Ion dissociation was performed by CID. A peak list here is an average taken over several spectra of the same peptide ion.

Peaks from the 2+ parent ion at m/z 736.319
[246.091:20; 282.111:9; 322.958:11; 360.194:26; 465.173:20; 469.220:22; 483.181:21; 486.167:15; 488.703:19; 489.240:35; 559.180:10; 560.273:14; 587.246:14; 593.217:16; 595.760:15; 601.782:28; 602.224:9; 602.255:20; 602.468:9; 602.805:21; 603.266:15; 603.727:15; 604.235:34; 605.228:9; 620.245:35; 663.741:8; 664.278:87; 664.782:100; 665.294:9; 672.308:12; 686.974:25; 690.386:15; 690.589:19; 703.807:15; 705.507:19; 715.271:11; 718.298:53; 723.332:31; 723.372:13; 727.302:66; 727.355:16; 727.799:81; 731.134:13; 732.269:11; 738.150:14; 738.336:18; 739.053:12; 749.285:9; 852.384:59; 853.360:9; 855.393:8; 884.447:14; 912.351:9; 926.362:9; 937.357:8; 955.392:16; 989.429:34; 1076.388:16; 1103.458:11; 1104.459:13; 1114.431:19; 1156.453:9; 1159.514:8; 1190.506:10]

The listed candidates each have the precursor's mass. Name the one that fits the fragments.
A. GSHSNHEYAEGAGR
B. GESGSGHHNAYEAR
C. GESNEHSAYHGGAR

A = GSHSNHEYAEGAGR. Matched b and y ions by option: 15 for A, 2 for B and 1 for C.

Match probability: 99%
Marked peaks: 360.194 y4; 489.240 y5; 560.273 y6; 723.332 y7; 852.384 y8; 989.429 y9; 1103.458 y10; 1190.506 y11; 595.760 y11++; 664.278 y12++; 282.111 b3; 483.181 b5; 620.245 b6; 749.285 b7; 912.351 b8; 587.246 y11-NH3++; 465.173 b5-H2O; 602.224 b6-H2O; 732.269 b7-NH3; 727.302 precursor-H2O++; 727.799 precursor-NH3++; 664.782 y12++ isotope; 665.294 y12++ 2nd isotope; 1104.459 y10 isotope